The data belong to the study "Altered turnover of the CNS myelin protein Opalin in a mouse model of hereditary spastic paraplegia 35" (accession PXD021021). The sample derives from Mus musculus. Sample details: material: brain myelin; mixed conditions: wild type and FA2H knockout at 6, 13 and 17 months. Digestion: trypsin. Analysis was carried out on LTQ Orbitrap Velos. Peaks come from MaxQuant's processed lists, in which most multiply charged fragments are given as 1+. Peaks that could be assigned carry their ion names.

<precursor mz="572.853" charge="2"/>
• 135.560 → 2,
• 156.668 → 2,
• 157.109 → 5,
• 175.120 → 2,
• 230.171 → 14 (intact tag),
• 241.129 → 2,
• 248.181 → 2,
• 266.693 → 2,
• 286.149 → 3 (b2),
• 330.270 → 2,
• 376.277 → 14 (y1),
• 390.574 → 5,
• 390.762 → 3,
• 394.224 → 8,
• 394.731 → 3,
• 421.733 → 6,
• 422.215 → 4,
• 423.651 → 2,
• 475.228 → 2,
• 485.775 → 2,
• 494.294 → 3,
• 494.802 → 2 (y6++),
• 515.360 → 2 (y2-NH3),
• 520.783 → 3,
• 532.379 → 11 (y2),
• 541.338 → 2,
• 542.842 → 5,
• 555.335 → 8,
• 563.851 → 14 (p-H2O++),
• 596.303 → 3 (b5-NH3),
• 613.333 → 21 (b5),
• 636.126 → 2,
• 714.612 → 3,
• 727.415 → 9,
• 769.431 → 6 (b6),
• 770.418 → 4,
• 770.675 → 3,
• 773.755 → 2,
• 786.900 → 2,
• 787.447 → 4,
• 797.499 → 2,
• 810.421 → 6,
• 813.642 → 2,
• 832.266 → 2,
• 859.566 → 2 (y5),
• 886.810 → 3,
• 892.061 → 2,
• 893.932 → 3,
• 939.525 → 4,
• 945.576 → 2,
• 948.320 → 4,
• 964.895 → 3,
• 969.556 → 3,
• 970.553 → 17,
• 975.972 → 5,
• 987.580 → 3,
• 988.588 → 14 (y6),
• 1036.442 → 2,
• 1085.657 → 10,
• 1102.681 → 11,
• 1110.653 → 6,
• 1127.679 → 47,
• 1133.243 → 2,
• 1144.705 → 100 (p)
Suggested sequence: REIVDRK[TMT6plex] - 0.45; else RELVDRK[TMT6plex] - 0.45
Mass alone cannot separate the I and L versions.
Precursor neutral mass: 1143.691 Da